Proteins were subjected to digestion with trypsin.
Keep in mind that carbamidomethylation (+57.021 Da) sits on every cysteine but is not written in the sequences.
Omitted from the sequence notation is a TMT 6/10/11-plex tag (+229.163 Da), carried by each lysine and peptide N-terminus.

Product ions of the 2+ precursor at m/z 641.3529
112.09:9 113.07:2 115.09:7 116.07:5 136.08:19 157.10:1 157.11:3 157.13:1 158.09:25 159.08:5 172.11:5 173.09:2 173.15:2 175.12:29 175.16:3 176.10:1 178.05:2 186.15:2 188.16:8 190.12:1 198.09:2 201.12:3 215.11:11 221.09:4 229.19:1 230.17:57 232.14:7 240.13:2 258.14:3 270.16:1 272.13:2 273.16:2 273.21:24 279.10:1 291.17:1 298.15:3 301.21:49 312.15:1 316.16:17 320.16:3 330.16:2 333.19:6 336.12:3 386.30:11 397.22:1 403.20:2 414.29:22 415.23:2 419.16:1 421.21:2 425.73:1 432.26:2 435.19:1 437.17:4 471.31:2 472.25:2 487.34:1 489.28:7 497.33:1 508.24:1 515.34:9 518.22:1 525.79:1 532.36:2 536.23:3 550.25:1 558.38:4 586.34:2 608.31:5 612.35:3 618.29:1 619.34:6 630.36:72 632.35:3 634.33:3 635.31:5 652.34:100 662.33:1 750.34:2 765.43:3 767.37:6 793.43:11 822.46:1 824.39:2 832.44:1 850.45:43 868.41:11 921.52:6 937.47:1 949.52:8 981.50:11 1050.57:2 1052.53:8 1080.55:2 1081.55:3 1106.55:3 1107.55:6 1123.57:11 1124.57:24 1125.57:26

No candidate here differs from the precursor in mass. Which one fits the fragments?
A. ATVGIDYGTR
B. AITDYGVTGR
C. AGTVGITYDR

It's B: AITDYGVTGR.

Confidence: 0.99
Identified fragments: 112.09 immonium R-NH3; 136.08 immonium Y; 157.10 internal GV; 157.11 y1-H2O; 158.09 y1-NH3; 159.08 internal TG; 175.12 y1; 201.12 internal VT; 215.11 y2-NH3; 221.09 internal YG; 230.17 whole tag; 232.14 y2; 240.13 internal GVT-H2O; 258.14 internal GVT; 273.21 a1; 279.10 internal DY; 301.21 b1; 312.15 internal ITD-H2O; 316.16 y3-NH3; 320.16 internal YGV; 330.16 internal ITD; 333.19 y3; 336.12 internal DYG; 386.30 a2; 414.29 b2; 415.23 y4-NH3; 421.21 internal YGVT; 432.26 y4; 435.19 internal DYGV; 437.17 internal TDYG; 472.25 y5-NH3; 487.34 a3; 489.28 y5; 497.33 b3-H2O; 515.34 b3; 612.35 b4-H2O; 630.36 b4; 632.35 precursor-H2O²⁺; 634.33 y6-H2O; 635.31 y6-NH3; 652.34 y6; 750.34 y7-NH3; 765.43 a5; 767.37 y7; 793.43 b5; 822.46 a6; 832.44 b6-H2O; 850.45 b6; 868.41 y8; 921.52 a7; 949.52 b7; 981.50 y9; 1050.57 b8